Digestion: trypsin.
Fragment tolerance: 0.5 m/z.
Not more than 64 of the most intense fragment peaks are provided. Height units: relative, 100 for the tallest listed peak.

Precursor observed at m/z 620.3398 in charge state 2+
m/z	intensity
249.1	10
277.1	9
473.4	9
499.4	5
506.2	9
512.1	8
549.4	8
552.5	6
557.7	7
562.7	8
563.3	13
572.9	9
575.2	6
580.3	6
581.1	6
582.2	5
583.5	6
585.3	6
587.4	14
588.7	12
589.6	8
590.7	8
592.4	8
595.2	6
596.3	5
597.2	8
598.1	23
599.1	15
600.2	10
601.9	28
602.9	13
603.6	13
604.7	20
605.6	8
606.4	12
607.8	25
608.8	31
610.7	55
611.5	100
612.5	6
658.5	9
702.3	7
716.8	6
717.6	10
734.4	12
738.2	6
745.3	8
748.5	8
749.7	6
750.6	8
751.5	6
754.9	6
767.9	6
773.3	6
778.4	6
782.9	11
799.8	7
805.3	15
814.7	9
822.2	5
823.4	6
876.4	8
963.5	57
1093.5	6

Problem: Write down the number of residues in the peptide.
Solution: It contains 12 residues.

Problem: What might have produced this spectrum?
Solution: IYSAANAFAALK (very high, 98%)

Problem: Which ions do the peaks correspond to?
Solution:
- 611.5: parent-H2O++
- 963.5: y10+
- 805.3: y8+
- 734.4: y7+
- 249.1: a2+
- 277.1: b2+
- 506.2: b5+
- 473.4: y10-H2O++
- 876.4: y9+
- 549.4: y5+
- 1093.5: b11+

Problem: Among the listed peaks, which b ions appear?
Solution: b2, b5 and b11.

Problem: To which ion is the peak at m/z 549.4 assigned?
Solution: m/z: 549.4 | Ion: y5+ | Description: the last 5 residues (FAALK), charge 1+